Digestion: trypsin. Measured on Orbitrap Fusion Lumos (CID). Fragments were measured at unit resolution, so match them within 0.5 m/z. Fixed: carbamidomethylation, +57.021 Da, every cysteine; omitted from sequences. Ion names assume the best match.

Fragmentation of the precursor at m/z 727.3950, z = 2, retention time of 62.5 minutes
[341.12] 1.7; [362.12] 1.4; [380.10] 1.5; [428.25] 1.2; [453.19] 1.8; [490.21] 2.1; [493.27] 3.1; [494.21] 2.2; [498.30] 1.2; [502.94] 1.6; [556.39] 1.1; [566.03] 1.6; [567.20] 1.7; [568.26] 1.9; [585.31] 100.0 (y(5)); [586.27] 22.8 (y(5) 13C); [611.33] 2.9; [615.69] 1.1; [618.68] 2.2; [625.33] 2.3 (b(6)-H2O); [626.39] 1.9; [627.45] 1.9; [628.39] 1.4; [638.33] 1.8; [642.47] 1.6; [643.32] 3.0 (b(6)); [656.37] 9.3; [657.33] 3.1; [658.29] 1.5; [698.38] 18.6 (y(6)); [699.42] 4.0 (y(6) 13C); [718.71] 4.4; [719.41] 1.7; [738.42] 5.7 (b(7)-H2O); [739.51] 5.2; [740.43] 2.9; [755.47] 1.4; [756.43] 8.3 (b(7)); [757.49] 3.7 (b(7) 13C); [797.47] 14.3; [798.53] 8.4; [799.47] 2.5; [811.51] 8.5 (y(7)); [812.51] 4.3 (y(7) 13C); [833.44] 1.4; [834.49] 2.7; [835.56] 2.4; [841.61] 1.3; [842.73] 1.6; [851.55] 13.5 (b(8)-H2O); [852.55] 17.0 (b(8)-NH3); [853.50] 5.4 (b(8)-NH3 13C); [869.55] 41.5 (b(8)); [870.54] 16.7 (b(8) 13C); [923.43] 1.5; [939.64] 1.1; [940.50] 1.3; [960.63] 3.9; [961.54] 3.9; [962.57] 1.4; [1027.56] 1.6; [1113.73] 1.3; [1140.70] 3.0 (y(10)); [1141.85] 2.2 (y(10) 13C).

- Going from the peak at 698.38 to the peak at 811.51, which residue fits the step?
  Delta = 113.13; match: leucine or isoleucine (L/I) (residue mass 113.08).

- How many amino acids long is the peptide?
  13 residues.

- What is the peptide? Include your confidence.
  #1 SLINSQILPFHAN [0.99]